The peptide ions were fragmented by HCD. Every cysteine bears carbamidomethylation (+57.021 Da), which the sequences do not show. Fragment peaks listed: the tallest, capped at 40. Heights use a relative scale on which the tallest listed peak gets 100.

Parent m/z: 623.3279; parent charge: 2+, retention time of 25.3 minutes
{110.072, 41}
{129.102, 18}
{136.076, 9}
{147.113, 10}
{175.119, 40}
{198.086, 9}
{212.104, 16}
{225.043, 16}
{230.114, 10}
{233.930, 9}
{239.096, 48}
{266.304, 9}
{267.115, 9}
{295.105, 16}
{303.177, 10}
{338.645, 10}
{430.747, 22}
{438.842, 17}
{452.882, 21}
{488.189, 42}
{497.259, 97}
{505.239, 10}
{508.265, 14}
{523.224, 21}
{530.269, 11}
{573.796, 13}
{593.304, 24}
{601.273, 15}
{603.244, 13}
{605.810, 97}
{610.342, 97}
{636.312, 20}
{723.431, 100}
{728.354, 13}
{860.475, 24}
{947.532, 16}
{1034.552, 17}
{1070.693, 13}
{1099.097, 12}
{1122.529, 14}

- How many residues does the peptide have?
  Its length is 10 residues.

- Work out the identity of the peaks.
  723.431 y6 | 497.259 y4 | 610.342 y5 | 110.072 imm. H | 175.119 y1 | 860.475 y7 | 430.747 y7^2 | 523.224 b4 | 636.312 b5 | 947.532 y8 | 303.177 y2

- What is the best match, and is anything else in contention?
  [Acetyl]-QQSHLIGHQR (confidence 99%)

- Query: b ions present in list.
  b4 and b5.

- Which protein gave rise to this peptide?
  Zinc finger protein 630 (ZNF630, Q2M218), residues 442 to 451.

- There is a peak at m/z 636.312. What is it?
  The m/z 636.312 peak is b5, meaning the first 5 residues (QQSHL), charge 1+.

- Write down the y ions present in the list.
  y1, y2, y4, y5, y6, y7 and y8.